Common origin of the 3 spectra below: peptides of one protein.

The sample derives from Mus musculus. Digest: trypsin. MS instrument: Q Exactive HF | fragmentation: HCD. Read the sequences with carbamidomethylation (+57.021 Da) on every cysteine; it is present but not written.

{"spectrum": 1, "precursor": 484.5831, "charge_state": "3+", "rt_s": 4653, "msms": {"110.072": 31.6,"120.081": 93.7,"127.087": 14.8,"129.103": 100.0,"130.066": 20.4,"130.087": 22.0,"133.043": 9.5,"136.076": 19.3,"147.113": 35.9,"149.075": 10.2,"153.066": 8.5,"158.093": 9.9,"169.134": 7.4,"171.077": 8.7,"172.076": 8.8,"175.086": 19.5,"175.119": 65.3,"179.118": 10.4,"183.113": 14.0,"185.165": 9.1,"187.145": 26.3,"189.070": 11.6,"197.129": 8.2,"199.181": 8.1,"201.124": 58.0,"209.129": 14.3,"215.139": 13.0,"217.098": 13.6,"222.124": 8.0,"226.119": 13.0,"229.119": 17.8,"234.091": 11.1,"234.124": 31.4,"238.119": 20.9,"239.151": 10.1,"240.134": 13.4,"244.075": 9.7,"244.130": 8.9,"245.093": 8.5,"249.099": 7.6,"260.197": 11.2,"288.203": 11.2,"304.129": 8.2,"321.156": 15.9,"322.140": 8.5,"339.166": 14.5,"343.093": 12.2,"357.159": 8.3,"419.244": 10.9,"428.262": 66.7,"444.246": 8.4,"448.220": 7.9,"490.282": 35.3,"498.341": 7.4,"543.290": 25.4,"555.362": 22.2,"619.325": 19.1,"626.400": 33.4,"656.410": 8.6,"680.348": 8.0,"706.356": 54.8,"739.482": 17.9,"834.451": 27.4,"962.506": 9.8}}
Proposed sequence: NFDLQKSEAMLR (firm)
Peak identities:
* 120.081 = imm(F)
* 158.093 = y1-NH3
* 175.119 = y1
* 234.124 = a2
* 245.093 = b2-NH3
* 288.203 = y2
* 419.244 = y3
* 490.282 = y4
* 619.325 = y5
* 706.356 = y6
* 834.451 = y7
* 962.506 = y8

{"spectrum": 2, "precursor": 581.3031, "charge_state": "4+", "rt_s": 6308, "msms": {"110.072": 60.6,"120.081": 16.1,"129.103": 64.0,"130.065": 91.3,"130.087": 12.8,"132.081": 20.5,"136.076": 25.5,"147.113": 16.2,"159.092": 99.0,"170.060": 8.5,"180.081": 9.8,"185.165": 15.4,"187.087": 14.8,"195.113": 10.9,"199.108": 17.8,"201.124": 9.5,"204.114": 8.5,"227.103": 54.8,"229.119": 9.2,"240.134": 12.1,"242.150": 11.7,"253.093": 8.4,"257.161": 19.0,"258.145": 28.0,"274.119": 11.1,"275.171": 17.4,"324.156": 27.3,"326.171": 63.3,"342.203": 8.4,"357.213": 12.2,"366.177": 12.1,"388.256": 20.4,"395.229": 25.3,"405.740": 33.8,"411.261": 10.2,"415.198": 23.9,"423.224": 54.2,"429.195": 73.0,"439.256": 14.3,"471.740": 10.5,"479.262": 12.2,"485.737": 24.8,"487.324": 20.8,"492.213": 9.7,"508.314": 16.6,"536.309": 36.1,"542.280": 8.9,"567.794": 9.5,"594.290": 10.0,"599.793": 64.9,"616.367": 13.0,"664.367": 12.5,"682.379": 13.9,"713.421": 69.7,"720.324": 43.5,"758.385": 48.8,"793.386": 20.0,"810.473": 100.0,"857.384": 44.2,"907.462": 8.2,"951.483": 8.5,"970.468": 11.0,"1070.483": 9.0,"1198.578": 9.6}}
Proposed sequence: KTM(+15.99)DIDHILDWQPPEVIQK (firm)
Peak identities:
* 110.072 = imm(H)
* 129.103 = y1-H2O
* 130.087 = y1-NH3
* 147.113 = y1
* 159.092 = imm(W)
* 195.113 = internal PP
* 199.108 = internal PE-CO
* 201.124 = internal DI-CO
* 227.103 = internal PE
* 229.119 = internal DI
* 242.150 = internal IQ
* 253.093 = internal DH
* 257.161 = y2-H2O
* 258.145 = y2-NH3
* 275.171 = y2
* 324.156 = internal PPE
* 326.171 = internal PEV
* 342.203 = internal ILD
* 357.213 = y6 2+
* 366.177 = internal IDH
* 388.256 = y3
* 405.740 = y7 2+
* 415.198 = internal LDW
* 423.224 = internal PPEV
* 429.195 = b7 2+
* 439.256 = internal PEVI
* 479.262 = internal IDHI
* 485.737 = b8 2+
* 487.324 = y4
* 492.213 = b4
* 536.309 = internal PPEVI
* 542.280 = b9 2+
* 599.793 = b10 2+
* 616.367 = y5
* 664.367 = internal PPEVIQ
* 713.421 = y6
* 720.324 = b6
* 793.386 = b7-CH4SO
* 810.473 = y7
* 857.384 = b7
* 970.468 = b8
* 1198.578 = b10

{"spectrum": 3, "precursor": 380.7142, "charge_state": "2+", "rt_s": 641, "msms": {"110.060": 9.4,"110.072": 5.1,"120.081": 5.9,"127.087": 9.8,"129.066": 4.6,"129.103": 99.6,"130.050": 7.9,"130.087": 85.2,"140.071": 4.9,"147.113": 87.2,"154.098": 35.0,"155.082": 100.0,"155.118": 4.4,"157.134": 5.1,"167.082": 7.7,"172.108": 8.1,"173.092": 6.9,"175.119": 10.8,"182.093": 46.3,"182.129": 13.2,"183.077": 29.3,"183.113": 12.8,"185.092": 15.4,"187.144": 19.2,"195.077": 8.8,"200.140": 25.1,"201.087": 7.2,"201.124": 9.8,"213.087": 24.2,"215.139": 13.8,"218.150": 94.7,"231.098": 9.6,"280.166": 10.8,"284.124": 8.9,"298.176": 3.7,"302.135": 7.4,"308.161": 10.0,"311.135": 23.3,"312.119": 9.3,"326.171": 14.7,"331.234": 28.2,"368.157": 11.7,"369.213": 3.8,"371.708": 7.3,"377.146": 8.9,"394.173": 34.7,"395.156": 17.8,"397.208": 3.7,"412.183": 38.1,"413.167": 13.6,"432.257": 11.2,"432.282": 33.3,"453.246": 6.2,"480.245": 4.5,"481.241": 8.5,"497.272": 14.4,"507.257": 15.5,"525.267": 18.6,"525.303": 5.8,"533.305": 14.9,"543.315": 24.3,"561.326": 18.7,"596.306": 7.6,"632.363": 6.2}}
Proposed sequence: QAETLAK (firm)
Peak identities:
* 129.103 = y1-H2O
* 130.087 = y1-NH3
* 147.113 = y1
* 172.108 = a2
* 173.092 = internal AE-CO
* 182.093 = b2-H2O
* 183.077 = b2-NH3
* 187.144 = internal TL-CO
* 200.140 = y2-H2O
* 201.087 = internal AE
* 201.124 = y2-NH3
* 213.087 = internal ET-H2O
* 215.139 = internal TL
* 218.150 = y2
* 231.098 = internal ET
* 284.124 = internal AET-H2O
* 302.135 = internal AET
* 311.135 = b3-H2O
* 312.119 = b3-NH3
* 331.234 = y3
* 371.708 = prec-H2O 2+
* 412.183 = b4-H2O
* 413.167 = b4-NH3
* 432.282 = y4
* 525.267 = b5-H2O
* 543.315 = y5-H2O
* 561.326 = y5
* 596.306 = b6-H2O
* 632.363 = y6

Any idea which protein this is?
SEC14-like 3 (S. cerevisiae) (Sec14l3, Q5SQ27).

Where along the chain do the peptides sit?
QAETLAK (12-18), NFDLQKSEAMLR (46-57), KTMDIDHILDWQPPEVIQK (64-82).

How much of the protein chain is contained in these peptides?
38 out of 401 residues (9%).